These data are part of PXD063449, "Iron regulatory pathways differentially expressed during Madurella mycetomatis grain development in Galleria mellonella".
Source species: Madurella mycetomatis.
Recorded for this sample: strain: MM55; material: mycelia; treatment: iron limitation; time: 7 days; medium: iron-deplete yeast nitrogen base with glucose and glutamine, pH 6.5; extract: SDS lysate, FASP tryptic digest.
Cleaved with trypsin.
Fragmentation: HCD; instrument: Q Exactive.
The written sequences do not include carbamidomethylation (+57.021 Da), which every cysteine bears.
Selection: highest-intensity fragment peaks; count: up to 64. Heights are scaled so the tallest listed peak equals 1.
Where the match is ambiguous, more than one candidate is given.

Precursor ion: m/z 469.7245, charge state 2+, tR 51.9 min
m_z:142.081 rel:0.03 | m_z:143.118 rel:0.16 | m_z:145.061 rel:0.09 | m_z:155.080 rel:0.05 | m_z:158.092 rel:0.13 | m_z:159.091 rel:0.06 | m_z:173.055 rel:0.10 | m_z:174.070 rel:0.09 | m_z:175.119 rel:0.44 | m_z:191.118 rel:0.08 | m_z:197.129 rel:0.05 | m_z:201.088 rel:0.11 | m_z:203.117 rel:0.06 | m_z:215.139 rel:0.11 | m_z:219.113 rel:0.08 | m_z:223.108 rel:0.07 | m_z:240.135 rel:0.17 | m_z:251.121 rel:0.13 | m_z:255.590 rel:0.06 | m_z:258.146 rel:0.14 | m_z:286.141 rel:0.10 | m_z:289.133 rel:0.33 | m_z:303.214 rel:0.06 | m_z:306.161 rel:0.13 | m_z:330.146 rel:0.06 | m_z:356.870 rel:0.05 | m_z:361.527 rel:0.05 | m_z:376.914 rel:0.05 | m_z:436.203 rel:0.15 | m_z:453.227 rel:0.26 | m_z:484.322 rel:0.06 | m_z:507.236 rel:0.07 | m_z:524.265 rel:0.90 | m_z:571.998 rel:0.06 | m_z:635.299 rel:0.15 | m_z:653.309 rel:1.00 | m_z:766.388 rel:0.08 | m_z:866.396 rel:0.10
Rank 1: DGLEAFMR - secure, 99%
Formula: C40H63N11O13S | Precursor error: +1.8 ppm | Bond coverage: 6 of 7 | Protein: Aminopeptidase (MMYC01_204192, A0A175W353) | Protein's organism: Madurella mycetomatis | Measured neutral mass: 937.434 Da | Order not shown by the fragments: D1-G2
What each peak is:
a2	145.06
y1-NH3	158.09
b2	173.06
y1	175.12
int. AF-CO	191.12
int. EA	201.09
int. AF	219.11
a3	258.15
b3	286.14
y2-NH3	289.13
y2	306.16
y3-NH3	436.20
y3	453.23
y4-NH3	507.24
y4	524.27
y5-H2O	635.30
y5	653.31
y6	766.39